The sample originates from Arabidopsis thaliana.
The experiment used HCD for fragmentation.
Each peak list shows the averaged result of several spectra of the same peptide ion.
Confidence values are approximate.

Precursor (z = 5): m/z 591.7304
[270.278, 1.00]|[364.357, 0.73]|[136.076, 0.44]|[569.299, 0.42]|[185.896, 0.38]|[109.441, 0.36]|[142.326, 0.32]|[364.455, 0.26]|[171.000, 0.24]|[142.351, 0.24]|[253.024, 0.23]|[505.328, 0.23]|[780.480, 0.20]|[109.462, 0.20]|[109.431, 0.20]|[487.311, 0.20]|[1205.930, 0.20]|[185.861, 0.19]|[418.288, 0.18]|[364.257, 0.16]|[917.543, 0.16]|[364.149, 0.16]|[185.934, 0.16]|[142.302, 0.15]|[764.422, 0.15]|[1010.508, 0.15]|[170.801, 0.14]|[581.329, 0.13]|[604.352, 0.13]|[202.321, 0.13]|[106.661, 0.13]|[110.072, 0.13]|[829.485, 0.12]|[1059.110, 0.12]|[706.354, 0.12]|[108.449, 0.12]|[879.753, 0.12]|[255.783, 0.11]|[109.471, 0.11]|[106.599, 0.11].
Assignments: 780.480 = y4 | 917.543 = y5 +H | 418.288 = b1 +(itraq8)-I | 505.328 = b2 +S | 764.422 = b5 +MAG | 487.311 = b2-18 | 110.072 = imm H | 136.076 = imm Y
What it could be:
#1 (itraq8)-ISMAGVTTGNVGYLANAIHEVTK(itraq8) (prob. 0.60)